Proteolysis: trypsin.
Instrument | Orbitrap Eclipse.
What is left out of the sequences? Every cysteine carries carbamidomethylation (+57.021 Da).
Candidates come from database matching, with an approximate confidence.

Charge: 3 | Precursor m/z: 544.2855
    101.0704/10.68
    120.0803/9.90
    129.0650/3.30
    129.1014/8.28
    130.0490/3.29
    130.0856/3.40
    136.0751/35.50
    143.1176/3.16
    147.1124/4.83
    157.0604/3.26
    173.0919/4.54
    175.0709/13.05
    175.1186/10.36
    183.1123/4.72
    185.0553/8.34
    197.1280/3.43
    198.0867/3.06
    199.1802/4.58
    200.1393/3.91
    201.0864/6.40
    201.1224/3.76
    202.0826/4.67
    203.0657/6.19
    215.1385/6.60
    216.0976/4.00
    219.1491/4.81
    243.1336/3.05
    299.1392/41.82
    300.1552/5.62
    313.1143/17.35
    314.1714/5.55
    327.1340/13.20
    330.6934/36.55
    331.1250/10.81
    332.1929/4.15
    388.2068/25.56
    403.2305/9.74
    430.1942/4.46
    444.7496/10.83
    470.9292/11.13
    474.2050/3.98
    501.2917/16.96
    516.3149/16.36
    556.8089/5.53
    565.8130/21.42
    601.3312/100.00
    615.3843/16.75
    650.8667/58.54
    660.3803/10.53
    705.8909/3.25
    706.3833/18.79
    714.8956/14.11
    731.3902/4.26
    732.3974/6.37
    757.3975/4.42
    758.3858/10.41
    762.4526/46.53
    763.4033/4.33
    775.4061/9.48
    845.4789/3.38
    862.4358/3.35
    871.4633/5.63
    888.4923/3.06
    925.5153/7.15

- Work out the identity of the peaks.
  y1 175.1186, y5 660.3803, y5^2+ 330.6934, y6 775.4061, y6^2+ 388.2068, y7 888.4923, y7^2+ 444.7496, y8^2+ 501.2917, y9^2+ 565.8130, y10^2+ 601.3312, y11^2+ 650.8667, y12^2+ 714.8956, b2 203.0657, b3 331.1250, b4 430.1942, y6-18 757.3975, y6-17 758.3858, y7-17 871.4633, y9-18^2+ 556.8089, y12-18^2+ 705.8909, y12-17^2+ 706.3833, b2-18 185.0553, b3-18 313.1143, a2 175.0709, int(AE-28) 173.0919, int(IS-18) 183.1123, int(SQ-18) 198.0867, int(AE) 201.0864, int(IS) 201.1224, int(EI-28) 215.1385, int(SQ) 216.0976, int(EI) 243.1336, int(VAE) 300.1552, int(AEI) 314.1714, immonium Q 101.0704

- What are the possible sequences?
  DSQVAEILN[+0.9840]EISRR
Chance of being right: 99%

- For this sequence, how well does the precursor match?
  The mass error is +1.5 ppm, as the calculated m/z is 544.2847.

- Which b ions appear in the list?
  b2, b3 and b4.

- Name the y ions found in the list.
  y1, y5, y6, y7, y8, y9, y10, y11 and y12.